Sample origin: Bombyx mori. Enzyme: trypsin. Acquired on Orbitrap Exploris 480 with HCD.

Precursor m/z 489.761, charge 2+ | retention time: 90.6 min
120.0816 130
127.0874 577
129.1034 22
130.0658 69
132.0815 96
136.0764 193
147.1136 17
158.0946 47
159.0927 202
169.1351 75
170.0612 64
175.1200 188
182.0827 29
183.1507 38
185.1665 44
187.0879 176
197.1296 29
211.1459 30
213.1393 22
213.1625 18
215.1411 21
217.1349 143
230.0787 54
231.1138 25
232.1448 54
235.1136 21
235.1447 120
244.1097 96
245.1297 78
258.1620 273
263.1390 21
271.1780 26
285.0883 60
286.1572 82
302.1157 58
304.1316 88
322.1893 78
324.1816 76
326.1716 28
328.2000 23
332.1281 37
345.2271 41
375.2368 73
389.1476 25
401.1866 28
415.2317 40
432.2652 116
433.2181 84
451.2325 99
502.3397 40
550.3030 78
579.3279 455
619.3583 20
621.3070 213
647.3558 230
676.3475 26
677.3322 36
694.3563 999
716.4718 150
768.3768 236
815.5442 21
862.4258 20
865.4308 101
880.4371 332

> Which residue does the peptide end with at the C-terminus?
R (arginine).

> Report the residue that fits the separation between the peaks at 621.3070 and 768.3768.
The residue mass of phenylalanine (F) is 147.0684, which matches the gap of 147.0698.

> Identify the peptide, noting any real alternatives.
IPFMDLSR
ID confidence: 0.98

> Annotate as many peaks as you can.
120.08  immonium F
158.09  y1-NH3
175.12  y1
183.15  a2
211.15  b2
375.24  y3
433.22  y7++
621.31  y5
768.38  y6
865.43  y7